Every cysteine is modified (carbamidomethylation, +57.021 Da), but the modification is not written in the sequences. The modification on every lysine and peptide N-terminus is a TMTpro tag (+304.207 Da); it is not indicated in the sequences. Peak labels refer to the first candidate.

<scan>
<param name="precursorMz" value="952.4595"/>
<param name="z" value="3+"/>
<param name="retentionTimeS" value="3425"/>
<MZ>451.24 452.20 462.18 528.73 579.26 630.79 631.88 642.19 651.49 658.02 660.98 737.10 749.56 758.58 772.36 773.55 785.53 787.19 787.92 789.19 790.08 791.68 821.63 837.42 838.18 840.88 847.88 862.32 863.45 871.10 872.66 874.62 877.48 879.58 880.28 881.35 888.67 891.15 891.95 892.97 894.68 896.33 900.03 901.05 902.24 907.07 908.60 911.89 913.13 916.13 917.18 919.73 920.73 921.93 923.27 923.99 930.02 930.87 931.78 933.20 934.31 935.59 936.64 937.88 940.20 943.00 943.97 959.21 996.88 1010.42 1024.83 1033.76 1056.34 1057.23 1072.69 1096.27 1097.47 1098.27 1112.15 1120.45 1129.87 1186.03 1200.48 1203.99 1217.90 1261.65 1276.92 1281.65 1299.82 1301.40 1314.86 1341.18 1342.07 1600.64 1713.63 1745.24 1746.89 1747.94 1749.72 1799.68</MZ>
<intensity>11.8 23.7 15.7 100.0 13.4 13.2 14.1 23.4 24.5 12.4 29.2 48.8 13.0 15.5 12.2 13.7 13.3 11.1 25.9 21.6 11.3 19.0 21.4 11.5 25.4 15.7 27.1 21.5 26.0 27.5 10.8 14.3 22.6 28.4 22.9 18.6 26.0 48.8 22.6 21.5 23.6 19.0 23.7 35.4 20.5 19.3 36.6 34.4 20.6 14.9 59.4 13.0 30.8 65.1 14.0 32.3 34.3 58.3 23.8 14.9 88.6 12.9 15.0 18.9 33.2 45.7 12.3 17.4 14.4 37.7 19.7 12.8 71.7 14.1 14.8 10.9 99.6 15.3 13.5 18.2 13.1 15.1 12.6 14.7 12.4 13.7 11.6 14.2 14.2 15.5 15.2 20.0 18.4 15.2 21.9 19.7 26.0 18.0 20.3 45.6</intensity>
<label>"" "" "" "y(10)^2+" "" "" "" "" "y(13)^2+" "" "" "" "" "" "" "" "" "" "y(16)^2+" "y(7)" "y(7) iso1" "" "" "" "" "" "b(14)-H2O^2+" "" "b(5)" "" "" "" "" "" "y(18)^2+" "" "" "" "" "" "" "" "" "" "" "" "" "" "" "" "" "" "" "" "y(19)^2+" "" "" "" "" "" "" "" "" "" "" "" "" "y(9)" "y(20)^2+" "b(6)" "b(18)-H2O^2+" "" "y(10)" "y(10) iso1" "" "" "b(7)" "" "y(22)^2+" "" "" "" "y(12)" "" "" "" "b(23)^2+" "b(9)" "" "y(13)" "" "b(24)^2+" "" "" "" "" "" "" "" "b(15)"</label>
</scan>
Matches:
1. LQSTEFSPSGSETGSPGLQN[Deamidated]GEGQR | fairly high, 85%
2. LQSTEFSPSGSETGSPGLQNGEGQ[Deamidated]R | very low, 5%
Formula: C112[13C]7H188N32[15N]2O47; Monoisotopic mass: 2854.3542 Da; Mass error: +0.9 ppm; Bonds covered: 12 of 24; Organism: Homo sapiens; Observed mass: 2854.357 Da; Residues whose order the peaks leave open: L1-S3, T4-E5, P8-S9, G10-E12, G14-S15, G17-L18, Q19-G23

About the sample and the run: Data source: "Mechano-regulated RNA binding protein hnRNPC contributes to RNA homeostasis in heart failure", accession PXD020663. In terms of species, the sample is from Homo sapiens. Protein cleavage by trypsin. The instrument was Orbitrap Fusion Lumos, and the fragmentation method was CID. Low-resolution MS/MS; allow 0.5 m/z on fragment masses.